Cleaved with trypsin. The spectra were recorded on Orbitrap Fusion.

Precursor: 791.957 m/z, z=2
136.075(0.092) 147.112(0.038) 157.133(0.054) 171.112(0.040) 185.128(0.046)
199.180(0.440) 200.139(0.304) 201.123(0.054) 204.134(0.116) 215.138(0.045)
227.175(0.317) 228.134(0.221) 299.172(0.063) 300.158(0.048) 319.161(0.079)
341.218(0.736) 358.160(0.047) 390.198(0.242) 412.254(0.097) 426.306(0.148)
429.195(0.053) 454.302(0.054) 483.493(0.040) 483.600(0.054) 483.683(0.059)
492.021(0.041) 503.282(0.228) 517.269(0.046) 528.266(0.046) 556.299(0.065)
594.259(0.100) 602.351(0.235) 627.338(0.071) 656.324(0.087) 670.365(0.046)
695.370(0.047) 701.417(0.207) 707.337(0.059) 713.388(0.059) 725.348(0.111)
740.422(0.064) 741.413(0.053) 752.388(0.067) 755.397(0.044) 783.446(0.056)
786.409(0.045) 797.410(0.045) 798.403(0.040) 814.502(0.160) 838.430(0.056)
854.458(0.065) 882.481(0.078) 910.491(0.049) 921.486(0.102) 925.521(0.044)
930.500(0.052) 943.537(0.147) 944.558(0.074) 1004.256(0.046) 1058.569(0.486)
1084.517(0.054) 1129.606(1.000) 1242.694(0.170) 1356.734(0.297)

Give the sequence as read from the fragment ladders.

Neutral mass 1581.899 Da (precursor m/z 791.957, 2+).

Reading from the C-terminal end, the y series starts at water plus a proton (19.018):
y1 147.112: +128.094 = K
y2 204.134: +57.022 = G
y3 319.161: +115.027 = D
y4 390.198: +71.037 = A
y5 503.282: +113.084 = L/I
y6 602.351: +99.069 = V
y7 701.417: +99.066 = V
y8 814.502: +113.085 = L/I
y9 943.537: +129.035 = E
y10 1058.569: +115.032 = D
y11 1129.606: +71.037 = A
y12 1242.694: +113.088 = L/I
y13 1356.734: +114.040 = N
What remains between the final y ion and the whole peptide (MH+)? 226.17 = a mass that would fit L/I + L/I

b series read N-terminus first; origin at a proton (1.007):
b2 227.175: +226.168 = a mass that would fit L/I + L/I
b3 341.218: +114.043 = N
b4 454.302: +113.084 = L/I

Together the steps give {226.168}NLADELVVLADGK, with each open stretch written as its mass. Mass does not tell L from I, so L stands for either.

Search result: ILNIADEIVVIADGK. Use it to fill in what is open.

226.168 Da is IL, whose residues add up to 226.168.
Its calculated mass is 1581.898 Da, and the precursor gives 1581.899.

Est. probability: 99%
Fragment annotation:
- y1, 147.112
- internal IA-CO, 157.133
- internal IA, 185.128
- a2, 199.180
- internal LN-CO, 200.139
- y2, 204.134
- b2, 227.175
- internal LN, 228.134
- internal NIA, 299.172
- y3, 319.161
- b3, 341.218
- internal DEI, 358.160
- y4, 390.198
- internal LNIA, 412.254
- a4, 426.306
- internal IADE, 429.195
- b4, 454.302
- y5, 503.282
- y11-H2O²⁺, 556.299
- y6, 602.351
- y7, 701.417
- b7-NH3, 752.388
- precursor-NH3²⁺, 783.446
- y8, 814.502
- y9, 943.537
- y10, 1058.569
- y11, 1129.606
- y12, 1242.694
- y13, 1356.734